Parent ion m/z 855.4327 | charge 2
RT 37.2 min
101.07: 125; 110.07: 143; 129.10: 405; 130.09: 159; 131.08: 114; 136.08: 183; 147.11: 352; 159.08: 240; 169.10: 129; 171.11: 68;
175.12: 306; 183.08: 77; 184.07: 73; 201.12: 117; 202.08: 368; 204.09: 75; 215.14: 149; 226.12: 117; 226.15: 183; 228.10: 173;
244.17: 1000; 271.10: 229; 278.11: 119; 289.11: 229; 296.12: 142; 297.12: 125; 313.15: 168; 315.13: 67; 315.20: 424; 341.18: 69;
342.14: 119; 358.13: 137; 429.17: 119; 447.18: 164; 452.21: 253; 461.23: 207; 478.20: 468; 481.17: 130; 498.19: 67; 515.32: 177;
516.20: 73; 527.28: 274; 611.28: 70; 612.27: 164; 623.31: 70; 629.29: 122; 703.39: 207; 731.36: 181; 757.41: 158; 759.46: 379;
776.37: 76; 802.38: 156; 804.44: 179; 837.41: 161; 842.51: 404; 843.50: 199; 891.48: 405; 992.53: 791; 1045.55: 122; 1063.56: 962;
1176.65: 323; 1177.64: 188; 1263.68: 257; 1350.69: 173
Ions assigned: y1 +K = 147.11; y2 +P = 244.17; y3 +A = 315.20; y5 +SL = 515.32; y7 +ST = 703.39; y8 +T = 804.44; y9 +S = 891.48; y10 +T = 992.53; y11 +A = 1063.56; y12 +L = 1176.65; y13 +S = 1263.68; b2 +AS = 159.08; b5 +SNS = 447.18; y1-H2O = 129.10; y1-NH3 = 130.09; y2-H2O = 226.15; y11-H2O = 1045.55; b3-H2O = 228.10; b4-H2O = 342.14; b5-H2O = 429.17; b6-H2O = 516.20; b7-H2O = 629.29; a2 = 131.08; int(AP) = 169.10; int(SN-H2O) = 184.07; int(SL) = 201.12; int(SN) = 202.08; int(SSN-H2O) = 271.10; int(SSN) = 289.11
Possible identities:
#1 ASSNSSLATSTSTSLAPK: 0.99
Formula: C69H120N20O30; Precursor mass error: +1.7 ppm; Intensity explained: 58%; Bond coverage: 12 of 17; Protein: Protein bunched, class 2/F/G isoform (bun, Q24523); Neutral mass: 1708.851 Da; Residues the ladder does not order: A1-S2, S3-S5, S12-T13, S14-L15

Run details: Sample species: Drosophila melanogaster. Protein cleavage by trypsin. Fragment spectra were generated by HCD and measured on Q Exactive.